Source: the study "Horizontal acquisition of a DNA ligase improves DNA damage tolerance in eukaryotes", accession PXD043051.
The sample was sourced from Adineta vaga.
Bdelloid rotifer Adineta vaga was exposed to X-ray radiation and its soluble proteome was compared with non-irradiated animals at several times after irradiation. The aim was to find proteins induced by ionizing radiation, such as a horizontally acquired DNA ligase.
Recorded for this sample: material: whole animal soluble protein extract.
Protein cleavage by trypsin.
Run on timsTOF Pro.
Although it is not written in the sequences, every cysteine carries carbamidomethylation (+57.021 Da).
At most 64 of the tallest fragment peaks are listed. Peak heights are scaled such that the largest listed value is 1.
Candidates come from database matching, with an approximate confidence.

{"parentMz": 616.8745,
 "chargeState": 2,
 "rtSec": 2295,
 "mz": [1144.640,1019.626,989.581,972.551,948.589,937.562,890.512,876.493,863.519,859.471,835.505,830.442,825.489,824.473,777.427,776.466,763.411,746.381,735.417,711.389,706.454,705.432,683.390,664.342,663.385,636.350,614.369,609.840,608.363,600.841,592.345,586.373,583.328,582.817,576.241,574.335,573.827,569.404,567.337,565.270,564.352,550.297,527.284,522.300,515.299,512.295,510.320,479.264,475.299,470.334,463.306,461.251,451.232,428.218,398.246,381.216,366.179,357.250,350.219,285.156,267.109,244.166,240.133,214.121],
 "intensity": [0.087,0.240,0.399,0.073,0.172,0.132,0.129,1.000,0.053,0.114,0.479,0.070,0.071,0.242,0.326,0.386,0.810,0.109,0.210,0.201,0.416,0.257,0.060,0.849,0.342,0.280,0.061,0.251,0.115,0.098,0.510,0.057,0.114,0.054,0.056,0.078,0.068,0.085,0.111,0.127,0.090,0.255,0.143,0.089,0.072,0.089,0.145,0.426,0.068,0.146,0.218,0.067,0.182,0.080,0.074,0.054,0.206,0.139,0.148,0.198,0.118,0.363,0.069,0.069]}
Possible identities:
1) VNAIEHVIIPK | 0.99
Molecular formula: C57H97N15O15
Monoisotopic mass: 1231.7289 Da
Precursor mass error: +4.5 ppm
Bond coverage: 9 of 10
Observed mass: 1231.734 Da
Interpreted peaks: b2 (214.12), y2 (244.17), internal EH (267.11), b3 (285.16), internal HVI (350.22), y3 (357.25), internal EHV (366.18), b4-NH3 (381.22), internal NAIE (428.22), internal AIEH (451.23), internal HVII (463.31), y4 (470.33), internal IEHV (479.26), y9²⁺ (510.32), b5 (527.28), y10²⁺ (567.34), y5 (569.40), precursor-NH3²⁺ (608.36), a6 (636.35), b6 (664.34), a7 (735.42), b7-NH3 (746.38), b7 (763.41), y7 (835.51), b8-NH3 (859.47), b8 (876.49), y8 (948.59), b9-NH3 (972.55), b9 (989.58), y9 (1019.63)